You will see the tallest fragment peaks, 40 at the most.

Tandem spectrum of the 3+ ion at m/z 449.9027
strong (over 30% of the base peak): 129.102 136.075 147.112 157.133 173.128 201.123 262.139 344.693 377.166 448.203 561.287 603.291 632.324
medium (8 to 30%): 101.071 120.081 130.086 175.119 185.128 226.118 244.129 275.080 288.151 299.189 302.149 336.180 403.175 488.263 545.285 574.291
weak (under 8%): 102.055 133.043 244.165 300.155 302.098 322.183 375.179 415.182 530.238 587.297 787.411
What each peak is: 173.128: a2 | 262.139: y2 | 129.102: y1-H2O | 448.203: y4 | 632.324: y6 | 561.287: y5 | 147.112: y1 | 377.166: y3 | 201.123: b2 | 603.291: b5 | 157.133: int. LA-CO | 185.128: int. LA | 130.086: y1-NH3 | 302.149: b5++ | 574.291: y10++ | 403.175: int. KNC(cam) | 275.080: int. NC(cam) | 244.129: y2-H2O | 133.043: Imm-C(cam) | 415.182: int. LADD | 302.098: int. ADD | 300.155: int. LAD | 787.411: b7
Candidates:
#1 TVKNC(cam)LALADDK	0.99
Modifications: carbamidomethylation on C5
Molecular formula: C56H98N16O20S
Theoretical neutral mass: 1346.6864 Da
Source protein: Core histone macro-H2A.1 (MACROH2A1, O75367)

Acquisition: The biological source of the sample is Homo sapiens. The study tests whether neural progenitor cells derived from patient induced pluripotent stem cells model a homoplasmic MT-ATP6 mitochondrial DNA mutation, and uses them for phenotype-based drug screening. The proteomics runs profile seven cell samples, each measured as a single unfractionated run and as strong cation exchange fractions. Experimental condition: method: strong cation exchange fractionation; extract: strong cation exchange peptide fraction; fraction: SCX fraction 5. The proteins had been digested by trypsin. Fragmentation technique: HCD.